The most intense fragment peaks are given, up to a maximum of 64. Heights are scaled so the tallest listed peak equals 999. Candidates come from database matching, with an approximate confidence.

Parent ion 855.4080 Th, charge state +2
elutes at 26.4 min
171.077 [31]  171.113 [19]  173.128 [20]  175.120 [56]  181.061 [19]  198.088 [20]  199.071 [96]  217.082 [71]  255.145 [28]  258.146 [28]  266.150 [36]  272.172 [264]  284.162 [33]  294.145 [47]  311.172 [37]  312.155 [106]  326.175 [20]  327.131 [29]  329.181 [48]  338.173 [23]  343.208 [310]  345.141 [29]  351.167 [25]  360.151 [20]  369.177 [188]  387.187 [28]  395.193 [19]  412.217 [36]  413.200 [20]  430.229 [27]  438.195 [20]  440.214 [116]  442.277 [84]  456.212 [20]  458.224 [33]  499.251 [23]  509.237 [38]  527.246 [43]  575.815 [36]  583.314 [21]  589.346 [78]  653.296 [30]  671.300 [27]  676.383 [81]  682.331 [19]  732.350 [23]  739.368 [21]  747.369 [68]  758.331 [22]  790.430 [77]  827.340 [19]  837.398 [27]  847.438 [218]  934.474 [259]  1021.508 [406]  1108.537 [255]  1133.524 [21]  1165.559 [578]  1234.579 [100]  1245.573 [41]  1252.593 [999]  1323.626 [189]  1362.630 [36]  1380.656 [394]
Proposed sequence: ESLGASGSSSGNSFVAPR
Probability correct: 0.99
Also possible: none
Error: -0.1 ppm
Order not fixed by the main ion series: E1-S2
Identified fragments:
y13: 1252.593
y12: 1165.559
y10: 1021.508
y15: 1380.656
y3: 343.208
y2: 272.172
y9: 934.474
y11: 1108.537
y8: 847.438
y14: 1323.626
b4-H2O: 369.177
b5-H2O: 440.214
b3-H2O: 312.155
y13-H2O: 1234.579
b2-H2O: 199.071
y4: 442.277
y6: 676.383
y5: 589.346
y7: 790.430
b2: 217.082
y16(2+): 747.369
y1: 175.120
int. SLGA: 329.181
b6-H2O: 527.246
y15-H2O: 1362.630
b5: 458.224
b4: 387.187
y2-NH3: 255.145
int. SLG: 258.146
b8-H2O: 671.300
a5: 430.229
b9-H2O: 758.331
int. LG: 171.113

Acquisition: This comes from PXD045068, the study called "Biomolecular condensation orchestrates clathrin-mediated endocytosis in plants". The sample is from Arabidopsis thaliana. PSB-D Arabidopsis cell suspension cultures expressing AtEH1-linker-TurboID; biotinylated proteins streptavidin-enriched and digested; LC-MS/MS on Q Exactive; Mascot search; enrichment scored against unrelated-bait TurboID datasets. Conditions of this sample: strain: PSB-D; material: cell suspension culture. The proteins underwent trypsin digestion. Instrument = Q Exactive.